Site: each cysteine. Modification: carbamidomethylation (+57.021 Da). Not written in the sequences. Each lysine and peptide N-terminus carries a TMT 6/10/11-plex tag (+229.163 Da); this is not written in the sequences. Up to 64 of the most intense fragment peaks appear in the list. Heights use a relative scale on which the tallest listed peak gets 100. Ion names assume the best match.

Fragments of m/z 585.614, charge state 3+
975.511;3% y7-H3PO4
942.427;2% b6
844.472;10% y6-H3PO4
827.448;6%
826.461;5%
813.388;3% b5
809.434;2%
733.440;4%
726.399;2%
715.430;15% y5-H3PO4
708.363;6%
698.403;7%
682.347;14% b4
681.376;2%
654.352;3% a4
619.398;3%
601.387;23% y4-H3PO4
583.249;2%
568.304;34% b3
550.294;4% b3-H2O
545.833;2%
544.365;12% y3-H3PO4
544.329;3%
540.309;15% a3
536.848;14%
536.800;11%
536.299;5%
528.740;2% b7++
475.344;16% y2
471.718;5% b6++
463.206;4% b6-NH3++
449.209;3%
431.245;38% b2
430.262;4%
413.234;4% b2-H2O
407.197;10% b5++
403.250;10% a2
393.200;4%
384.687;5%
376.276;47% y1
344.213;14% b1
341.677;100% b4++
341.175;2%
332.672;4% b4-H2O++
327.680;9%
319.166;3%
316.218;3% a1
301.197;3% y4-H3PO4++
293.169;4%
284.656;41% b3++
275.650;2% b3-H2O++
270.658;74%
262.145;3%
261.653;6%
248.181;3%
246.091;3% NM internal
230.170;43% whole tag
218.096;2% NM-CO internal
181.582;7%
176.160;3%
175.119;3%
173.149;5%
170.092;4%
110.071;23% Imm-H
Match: NSHNMENGS(ph)VK
Reliability: near certain, 99%
Formula: C63[13C]8H118N19[15N]2O26PS
Calculated monoisotopic mass: 1753.8224 Da
Intensity explained: 71%
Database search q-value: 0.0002

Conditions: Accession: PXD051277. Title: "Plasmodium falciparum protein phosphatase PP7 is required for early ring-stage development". Organism(s): Plasmodium falciparum 3D7. Recorded for this sample: strain: 3D7 DiCre PP7-HA:loxP; material: schizonts (saponin-lysed parasite pellet); medium: RPMI 1640 with Albumax II in human erythrocytes; extract: SMOAC phosphopeptide enrichment, basic reversed-phase fractionation; tmt channels: vehicle (DMSO) vs rapamycin-induced PP7 disruption, 5 each; fraction: fraction 4. Enzymatic digestion was performed using trypsin. Setup: Orbitrap Eclipse, HCD.